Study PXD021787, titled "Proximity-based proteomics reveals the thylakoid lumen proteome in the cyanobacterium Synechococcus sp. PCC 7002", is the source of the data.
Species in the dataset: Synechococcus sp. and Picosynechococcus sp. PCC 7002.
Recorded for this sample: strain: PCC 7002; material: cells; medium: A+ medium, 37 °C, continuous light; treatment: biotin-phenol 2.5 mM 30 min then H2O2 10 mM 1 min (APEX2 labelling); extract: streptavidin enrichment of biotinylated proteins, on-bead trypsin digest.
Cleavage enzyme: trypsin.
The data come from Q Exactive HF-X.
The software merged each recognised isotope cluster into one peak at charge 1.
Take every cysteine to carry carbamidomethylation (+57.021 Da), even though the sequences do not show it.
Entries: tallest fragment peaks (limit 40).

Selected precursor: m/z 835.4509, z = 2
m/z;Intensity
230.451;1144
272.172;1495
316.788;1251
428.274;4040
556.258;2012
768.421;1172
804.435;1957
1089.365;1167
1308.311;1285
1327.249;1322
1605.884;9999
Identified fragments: 272.172: y2, 428.274: y3, 556.258: b5, 768.421: b7
Potential peptides: {"SPEELVIIVM[Oxidation]DRPR": "90%"}
PTMs: oxidation on M10; Formula: C72H124N20O23S; Bond coverage: 4 of 13; Precursor neutral mass: 1668.887 Da